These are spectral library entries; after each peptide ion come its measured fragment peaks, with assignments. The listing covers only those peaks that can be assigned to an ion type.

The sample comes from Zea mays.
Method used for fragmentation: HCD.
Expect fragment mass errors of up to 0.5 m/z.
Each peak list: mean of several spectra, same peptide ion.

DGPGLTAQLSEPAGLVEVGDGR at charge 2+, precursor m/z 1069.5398
175.19 75 y1
215.23 74 y2-NH3
232.14 411 y2
309.23 82 b4-H2O
327.24 116 b4
404.27 246 y4
412.25 105 a5
422.31 69 b5-H2O
440.31 214 b5
503.30 258 y5
523.29 143 b6-H2O
541.39 91 b6
594.41 172 b7-H2O
612.39 164 b7
632.39 236 y6
633.41 71 y6 M+1
722.41 81 b8-H2O
723.39 105 b8-NH3
731.53 179 y7
732.48 73 y7 M+1
740.45 182 b8
741.52 71 b8 M+1
835.57 146 b9-H2O
853.52 167 b9
854.45 103 b9 M+1
901.66 189 y9
972.65 80 y10
983.72 105 y20^2
1051.60 158 b11-H2O or y11-H2O
1060.75 105 prec-H2O^2
1198.68 253 y12
1199.72 123 y12 M+1
1285.72 999 y13
1286.75 362 y13 M+1
1398.84 515 y14
1399.86 260 y14 M+1
1509.91 149 y15-NH3
1510.85 69 y15-NH3 M+1
1526.92 216 y15
1527.94 122 y15 M+1
1597.96 293 y16
1599.05 137 y16 M+1
1698.97 248 y17
1699.96 128 y17 M+1
How sure: 0.99